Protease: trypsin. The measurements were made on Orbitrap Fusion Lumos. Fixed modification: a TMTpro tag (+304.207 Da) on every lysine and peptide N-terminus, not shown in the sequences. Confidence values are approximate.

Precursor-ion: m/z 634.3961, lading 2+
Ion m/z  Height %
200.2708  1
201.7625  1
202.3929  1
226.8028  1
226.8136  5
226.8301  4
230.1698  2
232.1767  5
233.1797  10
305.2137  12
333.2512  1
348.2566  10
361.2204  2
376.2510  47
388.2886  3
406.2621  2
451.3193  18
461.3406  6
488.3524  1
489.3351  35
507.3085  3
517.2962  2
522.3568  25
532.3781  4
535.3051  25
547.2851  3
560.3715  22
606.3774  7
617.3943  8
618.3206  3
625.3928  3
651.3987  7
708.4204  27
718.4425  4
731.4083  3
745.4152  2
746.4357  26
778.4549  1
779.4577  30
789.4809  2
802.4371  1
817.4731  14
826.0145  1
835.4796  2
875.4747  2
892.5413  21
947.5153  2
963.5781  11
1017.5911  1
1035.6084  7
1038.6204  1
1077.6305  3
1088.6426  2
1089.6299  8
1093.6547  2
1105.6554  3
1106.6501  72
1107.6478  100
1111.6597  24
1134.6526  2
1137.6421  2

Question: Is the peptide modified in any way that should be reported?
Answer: No modifications to list.

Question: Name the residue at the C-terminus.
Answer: K, lysine.

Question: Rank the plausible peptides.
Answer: AIAGEAK
Probability: 99%
Other contenders: none

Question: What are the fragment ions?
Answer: 451.3193: y1, 522.3568: y2, 651.3987: y3, 708.4204: y4, 779.4577: y5, 892.5413: y6, 376.2510: b1, 489.3351: b2, 560.3715: b3, 617.3943: b4, 746.4357: b5, 817.4731: b6, 348.2566: a1, 461.3406: a2, 532.3781: a3, 718.4425: a5, 789.4809: a6, 625.3928: p-H2O 2+, 305.2137: cleaved tag

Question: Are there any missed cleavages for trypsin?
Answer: Count: 0.

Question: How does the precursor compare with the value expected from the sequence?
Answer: The calculated m/z is 634.3969, so the error is -1.3 ppm.

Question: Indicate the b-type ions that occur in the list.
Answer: b1, b2, b3, b4, b5 and b6.

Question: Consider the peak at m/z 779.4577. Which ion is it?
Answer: At m/z 779.4577 the ion is y5, which denotes the last 5 residues (AGEAK), charge 1+.